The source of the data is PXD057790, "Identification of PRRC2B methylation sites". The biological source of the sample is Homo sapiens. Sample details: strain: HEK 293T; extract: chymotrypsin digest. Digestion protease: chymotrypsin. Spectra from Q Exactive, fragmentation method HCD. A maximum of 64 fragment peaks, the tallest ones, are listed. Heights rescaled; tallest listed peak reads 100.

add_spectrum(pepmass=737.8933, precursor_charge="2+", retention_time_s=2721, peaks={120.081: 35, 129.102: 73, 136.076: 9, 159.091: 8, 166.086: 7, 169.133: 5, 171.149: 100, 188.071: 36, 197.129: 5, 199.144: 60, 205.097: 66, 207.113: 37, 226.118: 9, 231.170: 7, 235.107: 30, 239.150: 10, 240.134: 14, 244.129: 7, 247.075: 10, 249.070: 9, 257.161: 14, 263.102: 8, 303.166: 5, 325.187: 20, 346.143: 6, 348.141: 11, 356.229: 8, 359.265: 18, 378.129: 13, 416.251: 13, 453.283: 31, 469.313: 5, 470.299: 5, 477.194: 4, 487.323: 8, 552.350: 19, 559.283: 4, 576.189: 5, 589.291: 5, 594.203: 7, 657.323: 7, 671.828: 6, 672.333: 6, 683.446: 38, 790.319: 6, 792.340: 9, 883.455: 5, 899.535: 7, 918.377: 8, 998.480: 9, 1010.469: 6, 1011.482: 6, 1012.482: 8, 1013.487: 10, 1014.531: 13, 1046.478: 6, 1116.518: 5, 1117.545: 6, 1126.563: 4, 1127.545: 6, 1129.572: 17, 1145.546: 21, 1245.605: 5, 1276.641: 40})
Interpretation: VVFDDSEPVQKVL (prob. 0.99)
Elemental formula: C67H107N15O22
Precursor mass error: +0.4 ppm
Matched intensity: 44%
Protein: Ras GTPase-activating protein-binding protein 1 (G3BP1, Q13283)
Position in protein: 383-395
Neutral mass: 1473.772 Da
Order not fixed by the main ion series: D4-E7, P8-V9, V12-L13
What each peak is: {"immonium F": 120.08, "a2": 171.15, "b2": 199.14, "y2": 231.17, "internal-PVQ": 325.19, "internal-VQK": 356.23, "y3": 359.27, "internal-FDD": 378.13, "internal-PVQK": 453.28, "y4-H2O": 469.31, "y4-NH3": 470.30, "internal-VFDD": 477.19, "y4": 487.32, "internal-PVQKV": 552.35, "y6": 683.45, "b7": 792.34, "b10": 1116.52, "y10": 1129.57, "y11": 1276.64}